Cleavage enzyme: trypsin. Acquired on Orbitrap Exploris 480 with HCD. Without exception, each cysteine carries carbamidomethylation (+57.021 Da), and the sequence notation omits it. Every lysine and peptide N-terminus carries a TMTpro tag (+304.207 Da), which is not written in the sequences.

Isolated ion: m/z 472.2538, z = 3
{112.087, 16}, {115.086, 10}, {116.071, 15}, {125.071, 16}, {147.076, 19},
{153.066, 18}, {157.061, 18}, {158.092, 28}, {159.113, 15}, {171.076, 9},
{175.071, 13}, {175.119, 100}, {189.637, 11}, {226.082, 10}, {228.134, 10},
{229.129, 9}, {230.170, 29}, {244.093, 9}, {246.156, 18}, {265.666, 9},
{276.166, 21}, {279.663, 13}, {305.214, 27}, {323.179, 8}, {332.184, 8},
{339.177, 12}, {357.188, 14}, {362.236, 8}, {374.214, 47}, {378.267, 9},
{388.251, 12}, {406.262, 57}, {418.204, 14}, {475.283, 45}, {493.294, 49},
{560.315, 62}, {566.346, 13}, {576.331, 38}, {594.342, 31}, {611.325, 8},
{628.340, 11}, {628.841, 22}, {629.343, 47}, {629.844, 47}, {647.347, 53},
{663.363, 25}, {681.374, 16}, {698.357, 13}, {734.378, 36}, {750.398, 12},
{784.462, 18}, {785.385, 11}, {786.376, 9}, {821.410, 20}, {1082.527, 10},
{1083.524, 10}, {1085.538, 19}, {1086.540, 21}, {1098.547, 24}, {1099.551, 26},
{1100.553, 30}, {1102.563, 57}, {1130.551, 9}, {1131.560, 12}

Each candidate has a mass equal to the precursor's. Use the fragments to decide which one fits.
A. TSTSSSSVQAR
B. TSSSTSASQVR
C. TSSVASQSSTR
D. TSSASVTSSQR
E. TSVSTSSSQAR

A, i.e. TSTSSSSVQAR. Matches (b and y ions) = 11 for A, 5 for B, 4 for C, 4 for D and 5 for E.

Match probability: 99%
Explained peaks:
175.119  y1 +R
246.156  y2 +A
374.214  y3 +Q
560.315  y5 +SV
647.347  y6 +S
734.378  y7 +S
821.410  y8 +S
406.262  b1 +T
493.294  b2 +S
594.342  b3 +T
681.374  b4 +S
158.092  y1-NH3
229.129  y2-NH3
357.188  y3-NH3
475.283  b2-H2O
576.331  b3-H2O
663.363  b4-H2O
750.398  b5-H2O
378.267  a1
566.346  a3
147.076  internal-SS-CO
157.061  internal-SS-H2O
175.071  internal-SS
228.134  internal-VQ
112.087  immonium R-NH3
305.214  tag ion